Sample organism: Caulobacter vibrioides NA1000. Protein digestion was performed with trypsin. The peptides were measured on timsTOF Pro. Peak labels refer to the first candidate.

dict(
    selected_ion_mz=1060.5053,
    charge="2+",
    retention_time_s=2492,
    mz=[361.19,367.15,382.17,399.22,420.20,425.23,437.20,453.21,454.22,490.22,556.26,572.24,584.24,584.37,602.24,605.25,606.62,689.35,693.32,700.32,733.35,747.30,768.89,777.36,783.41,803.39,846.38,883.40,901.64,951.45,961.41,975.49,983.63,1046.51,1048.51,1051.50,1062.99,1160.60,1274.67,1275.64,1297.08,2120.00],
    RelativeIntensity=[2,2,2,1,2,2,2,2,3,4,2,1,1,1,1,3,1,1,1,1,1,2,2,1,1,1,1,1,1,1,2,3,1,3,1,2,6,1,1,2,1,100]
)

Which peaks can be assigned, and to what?
490.22	y(4)
605.25	y(5) +D
733.35	y(6) +K
975.49	y(8) +EL
1046.51	y(9) +A
768.89	y(13)++
951.45	y(16)++ +YAM
382.17	b(3) +AFY
453.21	b(4) +A
747.30	b(6) +MY
846.38	b(7) +V
961.41	b(8) +D
1051.50	precursor-H2O++
2120.00	precursor

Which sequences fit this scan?
AFYAMYVDLAELKDEGER
Confidence: almost certain